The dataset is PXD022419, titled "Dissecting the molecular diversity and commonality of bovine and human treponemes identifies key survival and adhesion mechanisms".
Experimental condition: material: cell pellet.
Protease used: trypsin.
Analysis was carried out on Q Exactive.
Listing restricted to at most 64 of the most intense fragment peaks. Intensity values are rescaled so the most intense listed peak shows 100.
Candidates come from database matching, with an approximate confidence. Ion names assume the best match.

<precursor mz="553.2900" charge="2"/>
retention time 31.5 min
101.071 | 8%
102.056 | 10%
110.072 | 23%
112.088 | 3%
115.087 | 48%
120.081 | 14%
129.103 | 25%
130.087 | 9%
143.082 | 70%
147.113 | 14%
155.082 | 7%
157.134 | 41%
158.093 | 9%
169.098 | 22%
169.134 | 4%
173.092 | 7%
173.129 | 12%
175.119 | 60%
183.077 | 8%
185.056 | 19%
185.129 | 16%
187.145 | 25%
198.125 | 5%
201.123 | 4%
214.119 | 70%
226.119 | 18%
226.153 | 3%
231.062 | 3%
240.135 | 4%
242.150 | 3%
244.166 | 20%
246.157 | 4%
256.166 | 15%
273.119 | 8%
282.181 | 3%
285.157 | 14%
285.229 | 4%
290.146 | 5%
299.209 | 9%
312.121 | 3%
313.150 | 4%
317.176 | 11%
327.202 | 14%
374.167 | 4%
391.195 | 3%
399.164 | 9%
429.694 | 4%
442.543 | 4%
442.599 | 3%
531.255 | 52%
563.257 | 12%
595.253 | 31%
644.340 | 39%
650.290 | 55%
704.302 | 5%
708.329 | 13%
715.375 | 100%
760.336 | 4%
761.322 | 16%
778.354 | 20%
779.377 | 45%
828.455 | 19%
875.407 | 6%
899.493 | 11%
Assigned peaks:
175.119	y1
290.146	y2
391.195	y3
595.253	y5
708.329	y6
779.377	y7
143.082	b2
214.119	b3
327.202	b4
715.375	b8
158.093	y1-NH3
273.119	y2-NH3
374.167	y3-NH3
531.255	y5-CH4SO
644.340	y6-CH4SO
828.455	y8-CH4SO
899.493	y9-CH4SO
115.087	a2
299.209	a4
157.134	AI-CO internal
185.129	AI internal
242.150	AIG internal
256.166	AAI internal
112.088	immonium R-NH3
Suggested sequence: AAAIAIGM(+15.99)TDR (0.99)
PTMs: oxidation on M8; Monoisotopic mass: 1104.5597 Da; Bond coverage: 8 of 10; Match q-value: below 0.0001; From protein: Probable endolytic peptidoglycan transglycosylase RlpA (rlpA, A0A0B7H2L3); Location: 99-109; Precursor neutral mass: 1104.565 Da; Stretches of unproven order: G7-M8